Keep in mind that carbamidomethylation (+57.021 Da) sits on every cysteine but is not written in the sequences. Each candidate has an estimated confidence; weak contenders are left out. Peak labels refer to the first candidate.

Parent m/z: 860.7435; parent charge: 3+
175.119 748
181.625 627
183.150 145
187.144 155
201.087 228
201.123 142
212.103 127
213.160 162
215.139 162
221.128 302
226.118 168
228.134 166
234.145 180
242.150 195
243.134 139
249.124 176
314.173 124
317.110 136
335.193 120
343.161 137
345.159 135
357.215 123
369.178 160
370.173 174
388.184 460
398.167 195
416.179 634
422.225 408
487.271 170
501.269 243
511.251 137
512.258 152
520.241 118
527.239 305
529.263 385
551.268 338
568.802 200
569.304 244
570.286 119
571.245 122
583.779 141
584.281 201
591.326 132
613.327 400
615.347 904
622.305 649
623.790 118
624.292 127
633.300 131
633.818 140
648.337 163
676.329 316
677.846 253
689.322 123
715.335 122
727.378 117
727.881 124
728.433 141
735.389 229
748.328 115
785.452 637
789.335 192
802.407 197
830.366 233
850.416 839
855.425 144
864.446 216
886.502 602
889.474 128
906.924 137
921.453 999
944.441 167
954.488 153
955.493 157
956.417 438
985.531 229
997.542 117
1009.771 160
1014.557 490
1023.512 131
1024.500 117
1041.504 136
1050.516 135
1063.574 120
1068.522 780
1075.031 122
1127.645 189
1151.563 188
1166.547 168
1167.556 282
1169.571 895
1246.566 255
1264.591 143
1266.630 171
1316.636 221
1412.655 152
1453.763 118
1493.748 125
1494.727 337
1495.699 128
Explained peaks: y9 at 921.453, y11 at 1169.571, y8 at 850.416, y10 at 1068.522, y6 at 622.305, b5 at 416.179, a5 at 388.184, y4 at 422.225, b6 at 529.263, y5 at 551.268, b7 at 676.329, b13-18 at 1246.566, a6 at 501.269, y7 at 735.389, y12 at 1316.636, b5-18 at 398.167, y11-18 at 1151.563, y2 at 234.145, b10-18 at 944.441, a7 at 648.337, b13 at 1264.591, b6-18 at 511.251, b4 at 317.110, y10-18 at 1050.516, internal LAE at 314.173, internal SGVI at 357.215, b8-18 at 715.335, y3 at 335.193
Possible peptides:
* N(deam)GSGVIFGQTSNTFTFADLAESTSK, 0.98
PTMs: deamidation on N1 | Elemental formula: C112H170N28O42 | Precursor error: +2.3 ppm | Bonds covered: 15 of 24 | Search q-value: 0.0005 | Neutral mass: 2579.209 Da

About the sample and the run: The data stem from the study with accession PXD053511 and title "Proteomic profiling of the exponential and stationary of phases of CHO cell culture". Species: Cricetulus griseus. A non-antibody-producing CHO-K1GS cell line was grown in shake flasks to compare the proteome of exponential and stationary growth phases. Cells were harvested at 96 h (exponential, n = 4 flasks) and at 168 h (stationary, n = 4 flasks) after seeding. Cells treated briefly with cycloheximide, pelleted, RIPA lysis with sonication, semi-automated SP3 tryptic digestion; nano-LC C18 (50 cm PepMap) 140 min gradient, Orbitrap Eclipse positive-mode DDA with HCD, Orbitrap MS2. Recorded for this sample: strain: CHO-K1GS (non-antibody producing); material: cell pellet; medium: CD FortiCHO with 4 mM L-glutamine; treatment: cycloheximide before harvest; dose: 100 µg/ml for 5 min; time: 96 h (exponential phase). Proteolysis: trypsin. Note that the data were acquired on Orbitrap Eclipse with HCD fragmentation.